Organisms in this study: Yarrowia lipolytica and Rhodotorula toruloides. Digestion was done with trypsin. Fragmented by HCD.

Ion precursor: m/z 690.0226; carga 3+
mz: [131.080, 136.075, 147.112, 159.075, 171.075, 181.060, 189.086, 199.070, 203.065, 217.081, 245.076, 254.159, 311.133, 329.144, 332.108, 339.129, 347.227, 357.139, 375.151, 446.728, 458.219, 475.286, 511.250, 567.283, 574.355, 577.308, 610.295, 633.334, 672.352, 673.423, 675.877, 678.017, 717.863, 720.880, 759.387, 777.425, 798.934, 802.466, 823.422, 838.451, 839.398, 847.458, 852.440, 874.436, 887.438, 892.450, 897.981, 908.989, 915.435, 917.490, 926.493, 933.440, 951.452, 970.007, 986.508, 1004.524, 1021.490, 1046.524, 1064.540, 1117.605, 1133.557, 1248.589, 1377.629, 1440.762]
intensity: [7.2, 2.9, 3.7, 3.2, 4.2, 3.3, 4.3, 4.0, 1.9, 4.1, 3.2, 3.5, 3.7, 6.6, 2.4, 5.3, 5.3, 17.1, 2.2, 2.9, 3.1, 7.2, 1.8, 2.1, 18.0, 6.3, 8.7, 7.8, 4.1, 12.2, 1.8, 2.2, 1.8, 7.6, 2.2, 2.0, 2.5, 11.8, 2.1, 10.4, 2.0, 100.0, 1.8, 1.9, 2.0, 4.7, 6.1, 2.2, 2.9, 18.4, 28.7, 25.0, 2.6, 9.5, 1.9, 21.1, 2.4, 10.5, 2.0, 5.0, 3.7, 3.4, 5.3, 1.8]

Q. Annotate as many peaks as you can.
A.
  847.458 y(15)^2
  926.493 y(17)^2
  933.440 b(9)-H2O
  1004.524 y(9)
  917.490 y(8)
  574.355 y(5)
  357.139 b(4)-H2O
  673.423 y(6)
  802.466 y(7)
  1046.524 b(10)-H2O
  838.451 y(15)-H2O^2
  970.007 y(18)^2
  610.295 b(6)-H2O
  720.880 y(13)^2
  131.080 int(GT-CO)
  475.286 y(4)
  577.308 int(PRPPE)
  897.981 y(16)^2
  347.227 y(3)
  1377.629 b(13)-H2O
  1117.605 y(10)
  189.086 a(2)
  217.081 b(2)
  672.352 y(12)^2
  199.070 b(2)-H2O
  147.112 y(1)
  1133.557 b(11)-H2O
  254.159 int(PR)
  1248.589 b(12)-H2O
  159.075 int(GT)
  245.076 int(DE)
  951.452 b(9)
  798.934 y(14)^2
  332.108 int(SDE)
  375.151 b(4)
  567.283 b(11)-H2O^2
  1064.540 b(10)
  986.508 y(9)-H2O
  203.065 int(SD)
  1440.762 y(13)

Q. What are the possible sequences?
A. ESGTPRPPELSDEVVQSLK (confidence 0.99)

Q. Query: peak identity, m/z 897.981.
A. It is y(16)^2 at m/z 897.981: the last 16 residues (TPRPPELSDEVVQSLK), charge 2+.

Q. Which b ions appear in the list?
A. b2, b4, b9 and b10.

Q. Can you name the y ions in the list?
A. y1, y3, y4, y5, y6, y7, y8, y9, y10, y12, y13, y14, y15, y16, y17 and y18.

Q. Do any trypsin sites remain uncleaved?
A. The peptide contains none.